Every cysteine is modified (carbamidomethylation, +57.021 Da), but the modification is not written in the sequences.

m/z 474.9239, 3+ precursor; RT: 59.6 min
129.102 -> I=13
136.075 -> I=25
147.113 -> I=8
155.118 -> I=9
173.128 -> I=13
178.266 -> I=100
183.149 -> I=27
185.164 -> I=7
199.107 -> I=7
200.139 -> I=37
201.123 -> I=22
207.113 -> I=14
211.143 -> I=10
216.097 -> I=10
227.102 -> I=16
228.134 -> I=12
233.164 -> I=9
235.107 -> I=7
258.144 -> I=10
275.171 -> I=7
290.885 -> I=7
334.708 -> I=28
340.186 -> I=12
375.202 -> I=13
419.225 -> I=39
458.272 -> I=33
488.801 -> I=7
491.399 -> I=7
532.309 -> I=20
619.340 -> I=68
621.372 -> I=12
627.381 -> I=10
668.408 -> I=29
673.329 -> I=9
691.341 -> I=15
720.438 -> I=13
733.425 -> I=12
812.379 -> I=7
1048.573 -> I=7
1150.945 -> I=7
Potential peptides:
#1 NLFSQTLSLGSQK [99%]
Modified residues: none | Formula: C62H103N17O21 | Monoisotopic mass: 1421.7514 Da | Precursor error: -1.1 ppm | Intensity explained: 35% | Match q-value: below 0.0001 | Residues whose order the peaks leave open: N1-L2, S4-T6, G10-S11
Fragment matches:
y1	147.113
y2	275.171
y4	419.225
y5	532.309
y6	619.340
b2	228.134
b3	375.202
b6	691.341
y1-H2O	129.102
y2-NH3	258.144
b6-H2O	673.329
a2	200.139

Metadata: Conditions of this sample: organism: Papio (baboon). Enzymatic digestion was performed using trypsin. Acquired on Orbitrap Fusion Lumos with HCD.